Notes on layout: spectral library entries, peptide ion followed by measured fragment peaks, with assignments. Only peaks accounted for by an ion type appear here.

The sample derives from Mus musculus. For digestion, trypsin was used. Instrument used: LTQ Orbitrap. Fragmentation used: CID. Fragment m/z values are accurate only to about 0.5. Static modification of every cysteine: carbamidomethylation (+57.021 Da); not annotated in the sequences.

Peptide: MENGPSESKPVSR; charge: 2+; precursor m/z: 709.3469
458.3	436	y4
459.4	62	y4 M+1
493.9	129	y9++
522.4	219	y10++
579.4	999	y11++
644.1	139	y12++
673.4	327	y6
674.4	60	y6 M+1
700.2	535	precursor-H2O++
728.3	68	b7-NH3
802.5	66	y7
960.4	69	b9
986.6	159	y9
1043.5	112	y10
1157.6	74	y11
Estimated probability: 0.90

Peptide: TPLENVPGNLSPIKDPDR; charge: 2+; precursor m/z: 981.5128
387.3	320	y3
388.3	72	y3 M+1
555.4	72	b5
636.5	108	b6-H2O
637.4	114	b6-NH3
826.2	144	y15++
840.5	219	y7
972.8	155	precursor-H2O++
1040.7	84	y9
1308.7	999	y12
1309.8	899	y12 M+1
1522.0	97	y14
1558.9	109	b15-NH3
1575.9	371	b15
1576.9	332	b15 M+1
1788.0	184	b17
1788.9	103	b17 M+1
Estimated probability: 0.90

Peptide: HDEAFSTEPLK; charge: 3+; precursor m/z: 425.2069
294.4	93	y5++
337.7	129	y6++
344.3	194	b6++
357.3	137	y3
419.4	999	precursor-H2O+++
453.3	221	b4
486.5	98	y4
600.4	126	b5
674.4	189	y6
Estimated probability: 0.99